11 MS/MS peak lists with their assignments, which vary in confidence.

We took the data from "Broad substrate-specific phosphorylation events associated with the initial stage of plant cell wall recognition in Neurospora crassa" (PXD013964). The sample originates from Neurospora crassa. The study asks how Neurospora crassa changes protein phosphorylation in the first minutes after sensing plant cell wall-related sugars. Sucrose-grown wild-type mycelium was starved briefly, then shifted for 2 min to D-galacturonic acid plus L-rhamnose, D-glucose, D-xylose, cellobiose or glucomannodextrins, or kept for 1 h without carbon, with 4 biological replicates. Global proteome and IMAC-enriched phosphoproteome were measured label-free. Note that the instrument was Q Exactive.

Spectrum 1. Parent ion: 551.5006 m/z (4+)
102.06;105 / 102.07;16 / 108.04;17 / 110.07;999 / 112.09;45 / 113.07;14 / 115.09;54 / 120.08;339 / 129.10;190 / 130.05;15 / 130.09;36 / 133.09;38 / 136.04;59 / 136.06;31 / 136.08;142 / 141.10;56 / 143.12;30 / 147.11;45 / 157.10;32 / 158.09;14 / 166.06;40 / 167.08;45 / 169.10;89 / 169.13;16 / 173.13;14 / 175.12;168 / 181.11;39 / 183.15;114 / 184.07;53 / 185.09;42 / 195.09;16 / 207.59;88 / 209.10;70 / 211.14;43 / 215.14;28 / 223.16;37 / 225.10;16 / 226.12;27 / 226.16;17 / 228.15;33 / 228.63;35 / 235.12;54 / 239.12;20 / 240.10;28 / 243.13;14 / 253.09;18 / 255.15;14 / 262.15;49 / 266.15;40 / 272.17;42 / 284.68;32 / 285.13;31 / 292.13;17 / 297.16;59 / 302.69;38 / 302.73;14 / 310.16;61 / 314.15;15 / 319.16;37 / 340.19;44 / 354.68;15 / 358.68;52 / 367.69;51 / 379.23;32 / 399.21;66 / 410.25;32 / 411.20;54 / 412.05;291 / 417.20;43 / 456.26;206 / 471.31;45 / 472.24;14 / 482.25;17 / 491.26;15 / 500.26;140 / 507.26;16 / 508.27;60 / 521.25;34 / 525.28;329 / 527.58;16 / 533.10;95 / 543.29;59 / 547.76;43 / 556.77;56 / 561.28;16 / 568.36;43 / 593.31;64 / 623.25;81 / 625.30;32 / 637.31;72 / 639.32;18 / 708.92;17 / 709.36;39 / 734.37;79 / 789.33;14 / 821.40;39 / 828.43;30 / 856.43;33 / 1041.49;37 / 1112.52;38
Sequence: RAS[+79.9663]LDPSFHAGYSPHTHSR (prob. 0.98)
PTMs: phosphorylation on S3
Order not fixed by the main ion series: R1-A2, S3-D5, P6-F8, G11-Y12
Peaks accounted for: 110.07 -> immonium H, 112.09 -> immonium R-NH3, 120.08 -> immonium F, 136.08 -> immonium Y, 157.10 -> int. PS-CO, 158.09 -> y(1)-NH3, 167.08 -> int. PS-H2O, 175.12 -> y(1), 181.11 -> int. HA-CO, 185.09 -> int. PS, 209.10 -> int. HA, 225.10 -> int. HS, 228.15 -> b(2), 235.12 -> int. PH, 239.12 -> int. HT, 262.15 -> y(2), 285.13 -> int. FH, 292.13 -> int. AGY, 297.16 -> b(3)-H3PO4, 310.16 -> y(5)-H2O^2, 319.16 -> y(5)^2, 358.68 -> y(6)-H2O^2, 367.69 -> y(6)^2, 399.21 -> y(3), 410.25 -> b(4)-H3PO4, 411.20 -> y(7)^2, 417.20 -> y(11)^3, 482.25 -> y(4)-H2O, 500.26 -> y(4), 521.25 -> y(9)^2, 525.28 -> b(5)-H3PO4, 527.58 -> y(14)^3, 547.76 -> y(10)-H2O^2, 556.77 -> y(10)^2, 561.28 -> b(11)-H3PO4^2, 623.25 -> b(5), 625.30 -> y(11)^2, 637.31 -> y(5), 709.36 -> b(7)-H3PO4, 734.37 -> y(6), 789.33 -> b(7)-H2O, 821.40 -> y(7), 856.43 -> b(8)-H3PO4, 1041.49 -> y(9), 1112.52 -> y(10)

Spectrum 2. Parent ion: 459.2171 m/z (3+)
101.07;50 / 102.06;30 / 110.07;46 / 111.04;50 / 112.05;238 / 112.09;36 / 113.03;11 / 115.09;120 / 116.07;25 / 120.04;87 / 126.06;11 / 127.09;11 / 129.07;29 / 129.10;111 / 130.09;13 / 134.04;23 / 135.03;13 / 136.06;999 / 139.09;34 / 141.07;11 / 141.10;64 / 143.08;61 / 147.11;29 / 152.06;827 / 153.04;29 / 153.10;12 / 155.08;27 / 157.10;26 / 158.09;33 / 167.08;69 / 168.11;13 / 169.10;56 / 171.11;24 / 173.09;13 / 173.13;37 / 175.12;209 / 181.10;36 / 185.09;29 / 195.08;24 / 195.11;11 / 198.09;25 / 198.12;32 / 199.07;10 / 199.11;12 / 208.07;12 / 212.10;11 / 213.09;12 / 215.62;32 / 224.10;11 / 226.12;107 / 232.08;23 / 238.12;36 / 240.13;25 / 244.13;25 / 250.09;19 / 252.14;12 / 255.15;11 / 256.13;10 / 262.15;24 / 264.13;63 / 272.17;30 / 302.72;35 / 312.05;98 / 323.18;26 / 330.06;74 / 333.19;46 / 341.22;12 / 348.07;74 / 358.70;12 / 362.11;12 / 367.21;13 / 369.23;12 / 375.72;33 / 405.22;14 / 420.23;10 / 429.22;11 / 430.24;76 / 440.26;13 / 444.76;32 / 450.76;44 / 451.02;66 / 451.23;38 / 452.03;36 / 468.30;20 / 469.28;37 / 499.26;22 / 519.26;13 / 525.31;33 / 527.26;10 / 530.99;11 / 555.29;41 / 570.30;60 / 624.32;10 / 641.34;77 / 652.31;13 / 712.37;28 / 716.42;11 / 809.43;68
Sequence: AATPQPAAAS[+79.9663]PASR (prob. 0.99)
PTMs: phosphorylation on S10
Order not fixed by the main ion series: P4-S10
Peaks accounted for: 101.07 -> immonium Q, 112.09 -> immonium R-NH3, 115.09 -> a(2), 143.08 -> b(2), 158.09 -> y(1)-NH3, 175.12 -> y(1), 215.62 -> y(4)^2, 226.12 -> b(3)-H2O, 244.13 -> b(3), 262.15 -> y(2), 323.18 -> b(4)-H2O, 333.19 -> y(3), 405.22 -> y(9)-H3PO4^2, 430.24 -> y(4), 451.23 -> b(5)-H2O, 499.26 -> y(5)-H3PO4, 570.30 -> y(6)-H3PO4, 641.34 -> y(7)-H3PO4, 712.37 -> y(8)-H3PO4, 809.43 -> y(9)-H3PO4

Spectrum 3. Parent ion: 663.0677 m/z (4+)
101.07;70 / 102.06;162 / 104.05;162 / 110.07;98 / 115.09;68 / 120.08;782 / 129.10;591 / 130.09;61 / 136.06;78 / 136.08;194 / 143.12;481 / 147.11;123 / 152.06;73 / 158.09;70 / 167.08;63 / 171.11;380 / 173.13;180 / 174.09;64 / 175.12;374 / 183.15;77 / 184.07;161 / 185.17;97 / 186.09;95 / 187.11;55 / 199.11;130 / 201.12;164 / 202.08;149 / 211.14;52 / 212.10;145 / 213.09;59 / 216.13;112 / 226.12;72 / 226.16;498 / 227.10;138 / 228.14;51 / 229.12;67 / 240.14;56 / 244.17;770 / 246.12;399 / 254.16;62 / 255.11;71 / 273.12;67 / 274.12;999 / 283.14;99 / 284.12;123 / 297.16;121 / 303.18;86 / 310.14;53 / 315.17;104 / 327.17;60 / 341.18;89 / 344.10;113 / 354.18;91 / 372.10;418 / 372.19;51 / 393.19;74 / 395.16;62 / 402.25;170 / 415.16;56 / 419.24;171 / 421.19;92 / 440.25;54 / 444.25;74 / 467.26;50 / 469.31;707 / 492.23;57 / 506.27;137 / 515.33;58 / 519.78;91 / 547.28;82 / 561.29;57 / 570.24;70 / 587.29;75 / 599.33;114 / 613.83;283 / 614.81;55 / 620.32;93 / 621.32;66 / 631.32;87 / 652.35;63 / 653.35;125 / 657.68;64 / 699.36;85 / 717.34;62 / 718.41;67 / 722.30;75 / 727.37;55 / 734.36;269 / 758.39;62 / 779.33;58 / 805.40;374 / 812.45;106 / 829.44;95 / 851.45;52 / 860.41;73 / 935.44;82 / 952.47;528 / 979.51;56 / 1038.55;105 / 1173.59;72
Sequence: unidentified

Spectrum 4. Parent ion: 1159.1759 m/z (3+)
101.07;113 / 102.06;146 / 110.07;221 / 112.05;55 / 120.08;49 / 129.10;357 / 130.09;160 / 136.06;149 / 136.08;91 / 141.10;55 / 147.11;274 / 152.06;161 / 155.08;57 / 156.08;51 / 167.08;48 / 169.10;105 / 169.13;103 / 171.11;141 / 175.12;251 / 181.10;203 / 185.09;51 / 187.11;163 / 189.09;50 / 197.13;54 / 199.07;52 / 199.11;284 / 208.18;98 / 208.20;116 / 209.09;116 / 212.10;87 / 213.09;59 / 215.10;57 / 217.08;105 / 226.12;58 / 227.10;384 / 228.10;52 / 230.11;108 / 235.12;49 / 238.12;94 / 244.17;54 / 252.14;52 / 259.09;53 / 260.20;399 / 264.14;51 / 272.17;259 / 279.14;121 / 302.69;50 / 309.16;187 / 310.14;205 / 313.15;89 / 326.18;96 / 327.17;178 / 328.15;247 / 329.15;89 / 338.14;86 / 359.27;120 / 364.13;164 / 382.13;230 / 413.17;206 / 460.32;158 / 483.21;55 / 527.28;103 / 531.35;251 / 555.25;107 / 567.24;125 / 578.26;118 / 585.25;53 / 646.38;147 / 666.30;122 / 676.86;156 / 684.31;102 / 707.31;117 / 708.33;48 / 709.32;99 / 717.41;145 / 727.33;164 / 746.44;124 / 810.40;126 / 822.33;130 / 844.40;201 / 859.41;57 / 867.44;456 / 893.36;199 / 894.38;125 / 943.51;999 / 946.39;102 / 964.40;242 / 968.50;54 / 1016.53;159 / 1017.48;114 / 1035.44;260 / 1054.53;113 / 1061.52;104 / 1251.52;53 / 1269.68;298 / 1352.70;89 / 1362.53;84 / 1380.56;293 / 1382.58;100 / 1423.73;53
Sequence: unknown

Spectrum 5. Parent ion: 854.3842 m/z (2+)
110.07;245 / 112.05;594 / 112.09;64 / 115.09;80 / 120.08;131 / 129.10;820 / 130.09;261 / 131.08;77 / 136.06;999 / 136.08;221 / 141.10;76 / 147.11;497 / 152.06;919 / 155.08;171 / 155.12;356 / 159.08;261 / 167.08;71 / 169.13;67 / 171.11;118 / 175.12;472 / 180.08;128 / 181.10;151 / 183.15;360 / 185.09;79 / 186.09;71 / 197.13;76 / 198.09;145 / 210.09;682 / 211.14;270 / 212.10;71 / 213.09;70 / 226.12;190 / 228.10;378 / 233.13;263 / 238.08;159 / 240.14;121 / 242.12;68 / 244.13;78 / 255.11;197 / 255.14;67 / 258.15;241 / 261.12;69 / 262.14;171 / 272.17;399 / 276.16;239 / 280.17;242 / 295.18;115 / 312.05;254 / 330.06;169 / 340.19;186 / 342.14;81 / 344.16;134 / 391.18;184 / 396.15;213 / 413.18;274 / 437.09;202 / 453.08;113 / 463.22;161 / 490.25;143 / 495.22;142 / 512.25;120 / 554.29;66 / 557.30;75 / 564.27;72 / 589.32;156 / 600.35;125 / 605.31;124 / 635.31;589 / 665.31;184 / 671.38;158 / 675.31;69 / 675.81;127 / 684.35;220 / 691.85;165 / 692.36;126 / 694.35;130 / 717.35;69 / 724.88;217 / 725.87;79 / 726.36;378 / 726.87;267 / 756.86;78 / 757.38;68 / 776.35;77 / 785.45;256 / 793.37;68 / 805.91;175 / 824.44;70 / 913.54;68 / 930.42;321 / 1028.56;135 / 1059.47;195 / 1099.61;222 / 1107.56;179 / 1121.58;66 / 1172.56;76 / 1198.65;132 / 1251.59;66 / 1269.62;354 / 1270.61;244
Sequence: ASS[+79.9663]LPIEHQTTSNDK (prob. 0.95)
PTMs: phosphorylation on S3
Order not fixed by the main ion series: A1-S2, S12-N13
Peaks accounted for: 110.07 -> immonium H, 129.10 -> y(1)-H2O, 130.09 -> y(1)-NH3, 131.08 -> a(2), 147.11 -> y(1), 159.08 -> b(2), 228.10 -> b(3)-H3PO4, 244.13 -> y(2)-H2O, 262.14 -> y(2), 340.19 -> int. PIE, 463.22 -> y(4), 564.27 -> y(5), 605.31 -> int. PIEHQ, 635.31 -> y(11)^2, 665.31 -> y(6), 691.85 -> y(12)^2, 726.36 -> y(13)-H3PO4^2, 726.87 -> y(13)-H3PO4^2 M+1, 776.35 -> y(7)-NH3, 793.37 -> y(7), 930.42 -> y(8), 1059.47 -> y(9), 1172.56 -> y(10), 1251.59 -> y(11)-H2O, 1269.62 -> y(11), 1270.61 -> y(11) M+1

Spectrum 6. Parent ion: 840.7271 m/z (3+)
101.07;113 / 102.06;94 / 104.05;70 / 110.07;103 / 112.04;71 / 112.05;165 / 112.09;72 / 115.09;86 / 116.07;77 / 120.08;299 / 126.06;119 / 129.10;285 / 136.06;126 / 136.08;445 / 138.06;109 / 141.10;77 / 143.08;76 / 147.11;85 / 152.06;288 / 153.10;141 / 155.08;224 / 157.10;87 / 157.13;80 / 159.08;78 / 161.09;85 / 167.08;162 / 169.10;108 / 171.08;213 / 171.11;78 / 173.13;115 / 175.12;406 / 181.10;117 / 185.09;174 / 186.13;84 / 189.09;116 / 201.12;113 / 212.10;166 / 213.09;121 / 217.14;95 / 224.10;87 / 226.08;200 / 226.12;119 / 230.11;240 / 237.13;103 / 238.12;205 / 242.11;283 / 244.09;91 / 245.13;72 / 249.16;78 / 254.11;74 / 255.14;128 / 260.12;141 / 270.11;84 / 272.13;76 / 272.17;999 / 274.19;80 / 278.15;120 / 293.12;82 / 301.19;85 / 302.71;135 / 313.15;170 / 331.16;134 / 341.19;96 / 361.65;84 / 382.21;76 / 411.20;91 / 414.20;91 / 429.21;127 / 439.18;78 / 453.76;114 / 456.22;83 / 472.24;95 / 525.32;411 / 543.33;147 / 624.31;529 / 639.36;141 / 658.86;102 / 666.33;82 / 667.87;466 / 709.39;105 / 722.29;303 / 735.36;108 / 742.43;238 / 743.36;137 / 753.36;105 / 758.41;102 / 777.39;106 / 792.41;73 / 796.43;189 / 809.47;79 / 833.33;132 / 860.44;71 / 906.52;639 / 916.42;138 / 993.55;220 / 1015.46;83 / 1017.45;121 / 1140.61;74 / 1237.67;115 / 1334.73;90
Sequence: TSAATMSSNPGT[+79.9663]PPFSPGLNPGVPR (prob. 0.45); alternatively TSAATMSS[+79.9663]NPGTPPFSPGLNPGVPR (prob. 0.25); alternatively TSAATMS[+79.9663]SNPGTPPFSPGLNPGVPR (prob. 0.20); alternatively TSAAT[+79.9663]MSSNPGTPPFSPGLNPGVPR (prob. 0.05)
Same sequence; the site is what is uncertain.
Peaks accounted for for the first candidate: 104.05 -> immonium M, 112.09 -> immonium R-NH3, 120.08 -> immonium F, 161.09 -> a(2), 171.08 -> b(2)-H2O, 175.12 -> y(1), 186.13 -> y(3)^2, 189.09 -> b(2), 212.10 -> int. SAA-H2O, 230.11 -> int. SAA, 242.11 -> b(3)-H2O, 255.14 -> y(2)-NH3, 260.12 -> b(3), 272.17 -> y(2), 313.15 -> b(4)-H2O, 331.16 -> b(4), 382.21 -> int. PGLN, 414.20 -> b(5)-H2O, 429.21 -> int. PPFS, 453.76 -> y(9)^2, 525.32 -> y(5), 639.36 -> y(6), 658.86 -> y(13)-H2O^2, 667.87 -> y(13)^2, 709.39 -> y(14)-H3PO4^2, 809.47 -> y(8), 906.52 -> y(9), 993.55 -> y(10), 1140.61 -> y(11), 1237.67 -> y(12), 1334.73 -> y(13)

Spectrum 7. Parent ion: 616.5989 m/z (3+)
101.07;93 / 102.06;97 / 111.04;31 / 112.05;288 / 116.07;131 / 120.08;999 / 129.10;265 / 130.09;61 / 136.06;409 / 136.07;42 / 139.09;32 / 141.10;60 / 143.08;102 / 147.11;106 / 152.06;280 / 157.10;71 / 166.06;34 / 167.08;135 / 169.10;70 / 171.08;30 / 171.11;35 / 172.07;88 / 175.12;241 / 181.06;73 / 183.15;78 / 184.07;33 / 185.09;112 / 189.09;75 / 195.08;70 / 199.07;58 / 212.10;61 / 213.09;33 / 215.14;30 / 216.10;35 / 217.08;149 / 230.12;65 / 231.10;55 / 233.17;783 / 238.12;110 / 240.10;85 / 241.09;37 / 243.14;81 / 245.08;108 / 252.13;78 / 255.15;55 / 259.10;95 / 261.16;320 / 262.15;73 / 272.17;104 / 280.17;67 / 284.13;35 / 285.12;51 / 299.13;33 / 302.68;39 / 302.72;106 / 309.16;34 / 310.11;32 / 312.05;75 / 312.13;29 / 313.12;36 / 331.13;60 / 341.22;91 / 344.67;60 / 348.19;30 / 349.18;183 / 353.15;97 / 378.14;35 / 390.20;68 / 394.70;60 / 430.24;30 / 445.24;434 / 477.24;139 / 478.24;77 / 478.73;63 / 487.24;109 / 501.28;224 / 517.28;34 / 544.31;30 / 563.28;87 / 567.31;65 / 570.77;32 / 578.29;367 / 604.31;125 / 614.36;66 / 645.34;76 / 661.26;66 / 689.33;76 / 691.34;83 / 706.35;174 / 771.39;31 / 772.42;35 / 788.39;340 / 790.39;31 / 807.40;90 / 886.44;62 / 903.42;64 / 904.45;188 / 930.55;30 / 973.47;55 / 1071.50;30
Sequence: FLEESGNS[+79.9663]PTQTQSSR (prob. 0.98)
PTMs: phosphorylation on S8
Order not fixed by the main ion series: F1-L2, E4-S8
Peaks accounted for: 101.07 -> immonium Q, 102.06 -> immonium E, 120.08 -> immonium F, 175.12 -> y(1), 233.17 -> a(2), 241.09 -> int. SGN-H2O, 259.10 -> int. SGN, 261.16 -> b(2), 262.15 -> y(2), 344.67 -> y(6)-H2O^2, 349.18 -> y(3), 390.20 -> b(3), 477.24 -> y(4), 478.24 -> y(4) M+1, 487.24 -> y(9)-H3PO4^2, 578.29 -> y(5), 689.33 -> y(6)-NH3, 706.35 -> y(6), 807.40 -> y(7), 886.44 -> y(8)-H2O, 904.45 -> y(8), 973.47 -> y(9)-H3PO4

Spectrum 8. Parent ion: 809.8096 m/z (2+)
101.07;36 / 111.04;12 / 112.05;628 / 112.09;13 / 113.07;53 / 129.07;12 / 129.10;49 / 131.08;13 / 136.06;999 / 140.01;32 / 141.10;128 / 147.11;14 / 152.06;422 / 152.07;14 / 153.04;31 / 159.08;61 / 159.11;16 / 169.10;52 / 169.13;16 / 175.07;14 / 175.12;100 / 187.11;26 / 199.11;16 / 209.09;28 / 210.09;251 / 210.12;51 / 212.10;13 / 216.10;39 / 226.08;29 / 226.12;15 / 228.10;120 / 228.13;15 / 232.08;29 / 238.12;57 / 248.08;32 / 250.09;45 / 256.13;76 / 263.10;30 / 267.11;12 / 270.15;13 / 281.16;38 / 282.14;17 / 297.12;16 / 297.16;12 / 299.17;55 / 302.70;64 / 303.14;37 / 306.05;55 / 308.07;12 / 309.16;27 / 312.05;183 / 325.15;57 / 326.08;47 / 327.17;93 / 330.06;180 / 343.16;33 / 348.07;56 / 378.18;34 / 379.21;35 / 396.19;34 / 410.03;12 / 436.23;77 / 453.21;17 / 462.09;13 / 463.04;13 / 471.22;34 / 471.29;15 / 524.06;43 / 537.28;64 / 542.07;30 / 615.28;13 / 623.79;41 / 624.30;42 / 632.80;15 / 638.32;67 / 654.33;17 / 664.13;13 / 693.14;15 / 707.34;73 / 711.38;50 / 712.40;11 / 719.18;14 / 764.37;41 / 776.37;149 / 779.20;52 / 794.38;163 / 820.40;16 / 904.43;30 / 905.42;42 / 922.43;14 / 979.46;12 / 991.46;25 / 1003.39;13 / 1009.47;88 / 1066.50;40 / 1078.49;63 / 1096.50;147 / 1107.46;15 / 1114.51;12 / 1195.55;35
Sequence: ASS[+79.9663]VSSQSS[+79.9663]TTGGFR (prob. 0.75); alternatively ASS[+79.9663]VSSQS[+79.9663]STTGGFR (prob. 0.15)
Same sequence; the site is what is uncertain.
Peaks accounted for for the first candidate: 101.07 -> immonium Q, 112.09 -> immonium R-NH3, 131.08 -> a(2), 159.08 -> b(2), 175.12 -> y(1), 228.10 -> b(3)-H3PO4, 308.07 -> b(3)-H2O, 326.08 -> b(3), 327.17 -> b(4)-H3PO4, 379.21 -> y(3), 436.23 -> y(4), 537.28 -> y(5), 638.32 -> y(6), 707.34 -> y(7)-H3PO4, 794.38 -> y(8)-H3PO4, 922.43 -> y(9)-H3PO4, 1003.39 -> y(9)-NH3, 1009.47 -> y(10)-H3PO4, 1096.50 -> y(11)-H3PO4, 1107.46 -> y(10), 1195.55 -> y(12)-H3PO4

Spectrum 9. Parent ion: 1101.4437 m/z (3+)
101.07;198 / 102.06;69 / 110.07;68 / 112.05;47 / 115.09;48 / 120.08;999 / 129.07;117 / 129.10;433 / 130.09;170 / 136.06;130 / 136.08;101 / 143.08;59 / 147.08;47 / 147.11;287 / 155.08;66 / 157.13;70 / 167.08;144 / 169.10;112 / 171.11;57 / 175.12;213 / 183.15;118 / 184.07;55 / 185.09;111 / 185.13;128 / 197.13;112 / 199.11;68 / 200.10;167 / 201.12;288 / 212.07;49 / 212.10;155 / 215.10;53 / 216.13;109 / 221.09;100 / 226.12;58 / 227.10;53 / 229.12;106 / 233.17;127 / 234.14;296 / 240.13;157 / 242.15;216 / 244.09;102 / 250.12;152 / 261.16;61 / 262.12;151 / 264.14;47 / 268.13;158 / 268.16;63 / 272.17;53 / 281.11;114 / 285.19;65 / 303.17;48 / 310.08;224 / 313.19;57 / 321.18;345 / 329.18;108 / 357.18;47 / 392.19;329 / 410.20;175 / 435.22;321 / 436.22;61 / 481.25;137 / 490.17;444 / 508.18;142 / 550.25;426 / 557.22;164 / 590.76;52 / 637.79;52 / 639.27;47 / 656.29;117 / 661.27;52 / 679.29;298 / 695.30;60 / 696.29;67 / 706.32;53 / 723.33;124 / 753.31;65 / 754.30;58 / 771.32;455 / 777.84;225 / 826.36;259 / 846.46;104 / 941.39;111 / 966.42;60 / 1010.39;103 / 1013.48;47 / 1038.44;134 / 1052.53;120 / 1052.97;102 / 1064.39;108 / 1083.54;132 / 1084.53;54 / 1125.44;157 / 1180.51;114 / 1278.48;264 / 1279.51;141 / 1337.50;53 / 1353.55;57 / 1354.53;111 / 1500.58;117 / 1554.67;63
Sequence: AAS[+79.9663]PTPSENEVDIAGALFNNDS[+79.9663]DFEDNSSK picked at isotope +1 (prob. 0.98)
PTMs: phosphorylation on S3 and phosphorylation on S22
Order not fixed by the main ion series: P4-T5, P6-E10, V11-D12, I13-S22
Peaks accounted for: 101.07 -> int. AG-CO, 102.06 -> immonium E, 115.09 -> a(2), 120.08 -> immonium F, 129.07 -> int. AG, 129.10 -> y(1)-H2O, 130.09 -> y(1)-NH3, 143.08 -> b(2), 147.11 -> y(1), 157.13 -> int. IA-CO, 167.08 -> int. PS-H2O, 171.11 -> int. PT-CO, 185.09 -> int. PS, 185.13 -> int. IA, 199.11 -> int. PT, 200.10 -> int. AGA, 201.12 -> int. EV-CO, 212.10 -> b(3)-H3PO4, 215.10 -> int. VD, 216.13 -> y(2)-H2O, 229.12 -> int. EV, 233.17 -> int. LF-CO, 234.14 -> y(2), 242.15 -> int. IAG, 244.09 -> int. EN, 261.16 -> int. LF, 262.12 -> int. FN, 310.08 -> b(3), 313.19 -> int. IAGA, 321.18 -> y(3), 357.18 -> int. DIAG, 410.20 -> b(5)-H3PO4, 435.22 -> y(4), 436.22 -> y(4) M+1, 490.17 -> b(5)-H2O, 508.18 -> b(5), 550.25 -> y(5), 557.22 -> int. PSENE, 656.29 -> int. PSENEV, 661.27 -> y(6)-H2O, 679.29 -> y(6), 723.33 -> b(8)-H3PO4, 826.36 -> y(7), 941.39 -> y(8), 966.42 -> b(10)-H3PO4, 1010.39 -> y(9)-H3PO4, 1064.39 -> b(10), 1125.44 -> y(10)-H3PO4, 1180.51 -> b(12)-H3PO4, 1278.48 -> b(12), 1279.51 -> b(12) M+1, 1500.58 -> y(13)-H3PO4

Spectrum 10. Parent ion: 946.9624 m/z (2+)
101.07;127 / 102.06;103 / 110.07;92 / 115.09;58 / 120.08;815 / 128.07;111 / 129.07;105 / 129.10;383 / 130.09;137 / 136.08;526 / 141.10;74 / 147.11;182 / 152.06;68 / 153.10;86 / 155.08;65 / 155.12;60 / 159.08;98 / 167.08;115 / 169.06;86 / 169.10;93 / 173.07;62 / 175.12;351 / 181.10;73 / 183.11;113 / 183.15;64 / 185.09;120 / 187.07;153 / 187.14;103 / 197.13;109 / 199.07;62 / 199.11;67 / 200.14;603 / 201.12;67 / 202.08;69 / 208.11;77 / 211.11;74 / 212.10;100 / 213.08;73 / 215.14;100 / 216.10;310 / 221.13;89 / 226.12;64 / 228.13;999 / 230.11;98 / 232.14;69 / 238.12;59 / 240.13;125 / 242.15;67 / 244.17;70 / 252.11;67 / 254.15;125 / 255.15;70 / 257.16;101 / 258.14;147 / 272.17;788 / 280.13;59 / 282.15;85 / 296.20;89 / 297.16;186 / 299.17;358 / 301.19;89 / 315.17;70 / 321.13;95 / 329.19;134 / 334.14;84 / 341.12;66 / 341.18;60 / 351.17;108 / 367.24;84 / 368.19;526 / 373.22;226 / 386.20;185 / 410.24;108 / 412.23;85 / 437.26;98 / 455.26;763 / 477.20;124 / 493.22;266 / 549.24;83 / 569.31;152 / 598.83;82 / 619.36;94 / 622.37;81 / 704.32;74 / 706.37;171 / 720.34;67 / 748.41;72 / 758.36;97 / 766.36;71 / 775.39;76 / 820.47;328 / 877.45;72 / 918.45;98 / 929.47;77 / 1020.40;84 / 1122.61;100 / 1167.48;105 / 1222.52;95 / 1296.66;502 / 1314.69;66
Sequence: NLASLPSYEPTPIAS[+79.9663]PR (prob. 0.99)
PTMs: phosphorylation on S15
Order not fixed by the main ion series: N1-L2, L5-E9, P10-T11, P12-S15
Peaks accounted for: 102.06 -> immonium E, 136.08 -> immonium Y, 175.12 -> y(1), 200.14 -> a(2), 211.11 -> b(2)-NH3, 228.13 -> b(2), 255.15 -> y(2)-NH3, 272.17 -> y(2), 282.15 -> b(3)-NH3, 299.17 -> b(3), 368.19 -> b(4)-H2O, 386.20 -> b(4), 412.23 -> y(4)-H3PO4, 477.20 -> int. PSYE, 622.37 -> y(6)-H3PO4, 720.34 -> y(6), 820.47 -> y(8)-H3PO4, 918.45 -> y(8), 1296.66 -> y(12)-H3PO4

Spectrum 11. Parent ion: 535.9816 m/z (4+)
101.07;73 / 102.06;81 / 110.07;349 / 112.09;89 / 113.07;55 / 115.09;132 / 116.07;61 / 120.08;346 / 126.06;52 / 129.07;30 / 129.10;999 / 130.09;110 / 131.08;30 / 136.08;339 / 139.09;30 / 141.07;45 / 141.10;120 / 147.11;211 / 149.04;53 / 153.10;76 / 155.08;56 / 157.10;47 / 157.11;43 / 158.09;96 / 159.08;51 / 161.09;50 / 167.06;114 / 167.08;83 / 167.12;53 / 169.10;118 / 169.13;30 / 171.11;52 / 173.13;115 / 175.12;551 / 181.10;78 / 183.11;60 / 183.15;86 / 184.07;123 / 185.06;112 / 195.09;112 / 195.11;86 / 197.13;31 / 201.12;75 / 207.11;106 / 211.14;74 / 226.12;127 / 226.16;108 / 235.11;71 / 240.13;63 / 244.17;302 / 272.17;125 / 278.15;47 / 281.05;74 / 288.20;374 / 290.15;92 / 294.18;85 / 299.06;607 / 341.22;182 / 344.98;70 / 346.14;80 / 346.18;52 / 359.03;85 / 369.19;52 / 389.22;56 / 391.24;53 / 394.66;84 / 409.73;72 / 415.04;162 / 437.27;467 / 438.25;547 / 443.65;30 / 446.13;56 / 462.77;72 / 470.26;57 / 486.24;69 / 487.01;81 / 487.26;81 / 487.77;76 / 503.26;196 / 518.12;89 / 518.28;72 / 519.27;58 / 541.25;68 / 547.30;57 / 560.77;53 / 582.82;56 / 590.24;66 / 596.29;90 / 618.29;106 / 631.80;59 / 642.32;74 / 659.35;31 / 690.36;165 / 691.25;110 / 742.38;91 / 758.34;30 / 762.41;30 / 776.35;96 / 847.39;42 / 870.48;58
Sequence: GHEM[+15.9949]HT[+79.9663]PPLTPAGTDNVDR (prob. 0.95)
PTMs: oxidation on M4 and phosphorylation on T6
Order not fixed by the main ion series: G1-H2, E3-P7, P8-P11, G13-T14
Peaks accounted for: 102.06 -> immonium E, 110.07 -> immonium H, 112.09 -> immonium R-NH3, 157.11 -> y(1)-H2O, 158.09 -> y(1)-NH3, 175.12 -> y(1), 195.09 -> b(2), 195.11 -> y(3)^2, 290.15 -> y(2), 346.14 -> b(6)-H3PO4^2, 389.22 -> y(3), 394.66 -> b(7)-H3PO4^2, 443.65 -> b(7)^2, 486.24 -> y(4)-NH3, 503.26 -> y(4), 590.24 -> b(10)-H2O^2, 618.29 -> y(5), 758.34 -> y(7)-H2O, 776.35 -> y(7), 847.39 -> y(8)